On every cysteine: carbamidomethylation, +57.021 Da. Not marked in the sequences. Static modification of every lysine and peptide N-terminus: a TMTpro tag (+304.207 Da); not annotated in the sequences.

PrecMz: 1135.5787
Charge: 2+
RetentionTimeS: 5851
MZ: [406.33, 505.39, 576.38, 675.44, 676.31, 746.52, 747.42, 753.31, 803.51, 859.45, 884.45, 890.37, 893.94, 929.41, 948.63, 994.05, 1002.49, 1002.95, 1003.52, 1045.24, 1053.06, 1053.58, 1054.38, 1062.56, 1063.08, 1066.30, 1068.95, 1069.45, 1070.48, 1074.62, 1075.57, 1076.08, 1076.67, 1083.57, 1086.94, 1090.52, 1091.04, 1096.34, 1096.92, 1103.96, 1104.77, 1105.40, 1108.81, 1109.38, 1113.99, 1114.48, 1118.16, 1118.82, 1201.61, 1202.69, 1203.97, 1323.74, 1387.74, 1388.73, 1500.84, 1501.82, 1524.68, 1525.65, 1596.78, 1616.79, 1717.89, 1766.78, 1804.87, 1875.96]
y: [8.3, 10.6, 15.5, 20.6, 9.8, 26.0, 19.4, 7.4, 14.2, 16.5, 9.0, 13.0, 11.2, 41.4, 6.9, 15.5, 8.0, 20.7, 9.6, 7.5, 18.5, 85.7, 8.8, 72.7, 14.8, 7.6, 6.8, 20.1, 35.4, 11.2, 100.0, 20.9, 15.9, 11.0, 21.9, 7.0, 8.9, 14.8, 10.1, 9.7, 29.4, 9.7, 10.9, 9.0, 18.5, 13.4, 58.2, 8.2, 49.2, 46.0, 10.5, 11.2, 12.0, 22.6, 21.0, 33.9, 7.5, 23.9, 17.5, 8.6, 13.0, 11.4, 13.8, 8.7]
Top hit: TVAVAGPDSVWLDTSAETF
Estimated confidence: fairly confident
Molecular formula: C96[13C]7H157N21[15N]2O34
Calculated monoisotopic mass: 2269.1439 Da
Error: -0.5 ppm
Protein: Trehalase (KY5_1677, A0A291Q5C8)
Protein's organism: Streptomyces formicae
Neutral mass: 2269.143 Da
Termini: one end was not made by the enzyme
Order not shown by the fragments: P7-V10, D13-F19
Fragment matches:
406.33 → b1
505.39 → b2
576.38 → b3
675.44 → b4
676.31 → b4 isotope
746.52 → b5
753.31 → y7-NH3
803.51 → b6
1069.45 → y9
1074.62 → a9
1201.61 → b10
1202.69 → b10 isotope
1387.74 → b11
1500.84 → b12
1524.68 → y14

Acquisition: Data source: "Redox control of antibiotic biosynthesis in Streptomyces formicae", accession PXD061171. The sample was sourced from Streptomyces formicae. Experimental condition: material: whole-cell biomass; medium: SFM agar; time: 5 days growth. Proteolytic enzyme: trypsin. The peptide ions were fragmented by CID; the mass spectrometer was Orbitrap Eclipse. Fragments were measured at unit resolution, so match them within 0.5 m/z.